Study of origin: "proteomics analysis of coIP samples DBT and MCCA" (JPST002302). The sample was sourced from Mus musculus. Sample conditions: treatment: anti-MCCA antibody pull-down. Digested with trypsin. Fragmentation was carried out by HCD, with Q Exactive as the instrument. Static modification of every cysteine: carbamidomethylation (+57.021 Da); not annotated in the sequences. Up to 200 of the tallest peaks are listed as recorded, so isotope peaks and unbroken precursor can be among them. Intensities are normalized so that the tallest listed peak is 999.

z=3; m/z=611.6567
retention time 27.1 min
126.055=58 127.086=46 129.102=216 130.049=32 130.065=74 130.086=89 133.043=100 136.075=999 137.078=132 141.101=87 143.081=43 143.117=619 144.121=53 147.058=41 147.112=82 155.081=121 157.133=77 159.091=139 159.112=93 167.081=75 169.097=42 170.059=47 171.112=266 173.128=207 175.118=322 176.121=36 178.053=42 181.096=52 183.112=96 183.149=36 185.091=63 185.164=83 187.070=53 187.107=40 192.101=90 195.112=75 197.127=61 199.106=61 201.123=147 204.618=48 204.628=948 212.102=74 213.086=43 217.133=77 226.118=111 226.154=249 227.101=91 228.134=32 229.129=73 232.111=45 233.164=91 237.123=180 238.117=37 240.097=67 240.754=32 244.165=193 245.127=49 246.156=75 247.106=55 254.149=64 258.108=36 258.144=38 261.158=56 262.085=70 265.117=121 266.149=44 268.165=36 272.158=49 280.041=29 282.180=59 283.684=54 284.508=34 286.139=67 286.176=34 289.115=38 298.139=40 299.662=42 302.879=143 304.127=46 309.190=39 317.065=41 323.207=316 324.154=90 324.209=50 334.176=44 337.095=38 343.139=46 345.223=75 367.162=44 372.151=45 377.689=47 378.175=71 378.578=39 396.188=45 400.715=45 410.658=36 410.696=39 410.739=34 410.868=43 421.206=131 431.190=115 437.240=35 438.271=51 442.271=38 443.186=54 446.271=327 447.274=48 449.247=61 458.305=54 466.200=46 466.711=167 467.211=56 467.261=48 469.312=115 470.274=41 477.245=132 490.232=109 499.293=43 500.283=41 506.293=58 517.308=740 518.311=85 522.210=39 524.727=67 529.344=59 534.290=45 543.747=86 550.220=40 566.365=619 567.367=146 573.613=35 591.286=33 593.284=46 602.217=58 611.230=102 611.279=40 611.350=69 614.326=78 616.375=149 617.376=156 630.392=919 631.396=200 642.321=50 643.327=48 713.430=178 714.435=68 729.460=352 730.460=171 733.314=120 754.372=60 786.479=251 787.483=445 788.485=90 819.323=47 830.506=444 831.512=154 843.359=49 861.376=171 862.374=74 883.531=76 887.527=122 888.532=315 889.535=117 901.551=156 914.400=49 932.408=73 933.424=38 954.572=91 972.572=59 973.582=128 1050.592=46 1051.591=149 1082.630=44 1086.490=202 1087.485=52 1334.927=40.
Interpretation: none found
Neutral mass: 1831.948 Da